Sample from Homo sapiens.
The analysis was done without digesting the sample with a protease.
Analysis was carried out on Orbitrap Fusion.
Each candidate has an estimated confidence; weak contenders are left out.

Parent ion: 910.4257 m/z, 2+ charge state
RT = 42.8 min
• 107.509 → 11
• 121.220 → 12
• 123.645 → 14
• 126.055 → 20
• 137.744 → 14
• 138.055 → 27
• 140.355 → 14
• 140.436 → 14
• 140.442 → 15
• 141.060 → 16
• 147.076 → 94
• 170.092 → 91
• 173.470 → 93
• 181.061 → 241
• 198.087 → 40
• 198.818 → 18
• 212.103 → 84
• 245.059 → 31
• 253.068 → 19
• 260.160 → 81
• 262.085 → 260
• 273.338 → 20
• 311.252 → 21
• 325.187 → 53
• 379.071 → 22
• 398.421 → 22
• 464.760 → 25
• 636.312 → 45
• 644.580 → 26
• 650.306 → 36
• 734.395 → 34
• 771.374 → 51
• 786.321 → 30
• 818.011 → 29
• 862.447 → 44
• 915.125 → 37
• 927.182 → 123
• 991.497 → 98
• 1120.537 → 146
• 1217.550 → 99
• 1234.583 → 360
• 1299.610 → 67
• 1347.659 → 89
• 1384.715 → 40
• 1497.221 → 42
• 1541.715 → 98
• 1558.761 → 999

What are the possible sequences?
NM(ox)PNLNEEQRNGFIQ
Certainty: 0.99
Alternatives: none in contention

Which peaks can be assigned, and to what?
[(147.076, "y1+"), (260.160, "y2+"), (734.395, "y6+"), (862.447, "y7+"), (991.497, "y8+"), (1120.537, "y9+"), (1234.583, "y10+"), (1347.659, "y11+"), (1558.761, "y13+"), (262.085, "b2+"), (1217.550, "y10-NH3+"), (771.374, "y13-NH3++"), (198.087, "b2-CH4SO+"), (245.059, "b2-NH3+"), (636.312, "b6-CH4SO+"), (212.103, "PN internal"), (325.187, "PNL internal")]